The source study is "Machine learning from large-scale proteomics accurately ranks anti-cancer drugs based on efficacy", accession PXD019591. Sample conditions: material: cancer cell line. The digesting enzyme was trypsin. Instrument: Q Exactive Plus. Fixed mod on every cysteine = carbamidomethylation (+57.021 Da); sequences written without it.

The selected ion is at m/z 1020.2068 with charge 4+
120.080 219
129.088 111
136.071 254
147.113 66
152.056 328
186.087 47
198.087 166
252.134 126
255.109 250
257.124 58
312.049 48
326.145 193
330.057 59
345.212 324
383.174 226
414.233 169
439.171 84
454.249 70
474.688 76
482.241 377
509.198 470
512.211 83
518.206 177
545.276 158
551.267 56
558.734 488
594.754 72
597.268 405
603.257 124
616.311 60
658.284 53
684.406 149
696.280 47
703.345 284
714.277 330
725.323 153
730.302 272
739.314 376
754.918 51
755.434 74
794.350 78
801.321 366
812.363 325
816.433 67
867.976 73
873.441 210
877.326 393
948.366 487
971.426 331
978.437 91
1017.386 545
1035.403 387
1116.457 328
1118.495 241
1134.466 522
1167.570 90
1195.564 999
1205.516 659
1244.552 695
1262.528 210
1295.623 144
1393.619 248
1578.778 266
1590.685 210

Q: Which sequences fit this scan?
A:
1. HSSEESGYASVAGQSLPGPMVDQSPSVSTSFGLSAMS[Phospho]PTK | 0.98

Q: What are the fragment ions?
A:
mz,ion
120.080,imm(F)
147.113,y1
186.087,internal-GQ
252.134,internal-PGP
257.124,internal-AGQ
345.212,y3
383.174,internal-PGPM
414.233,y4-H3PO4
439.171,b8++
474.688,b9++
482.241,internal-PGPMV
509.198,b10-H2O++
512.211,y4
518.206,b10++
545.276,y5-H3PO4
558.734,b11-H2O++
594.754,y11-NH3++
597.268,internal-PGPMVD
603.257,b12++
616.311,y6-H3PO4
658.284,internal-PMVDQS
696.280,y6-H2O
703.345,y7-H3PO4
714.277,b7
730.302,b15-H2O++
739.314,b15++
801.321,y7
816.433,y8-H3PO4
873.441,y9-H3PO4
877.326,b8
948.366,b9
971.426,y9
978.437,b20-NH3++
1017.386,b10-H2O
1035.403,b10
1116.457,b11-H2O
1118.495,y10
1134.466,b11
1195.564,y24-H3PO4++
1205.516,b12
1244.552,y24++
1262.528,b13
1295.623,y13-H3PO4
1393.619,y13
1578.778,y16-H3PO4
1590.685,b16

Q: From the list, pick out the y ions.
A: y1, y3, y4, y7, y9, y10, y13 and y24.

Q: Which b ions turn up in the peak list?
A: b7, b8, b9, b10, b11, b12, b13, b15 and b16.

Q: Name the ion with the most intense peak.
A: m/z 1195.564 is due to y24-H3PO4++, that is, the last 24 residues (PGPMVDQSPSVSTSFGLSAMSPTK), charge 2+ after loss of phosphoric acid.

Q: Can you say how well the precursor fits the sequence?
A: The expected m/z is 1020.2078, making the error -1.0 ppm.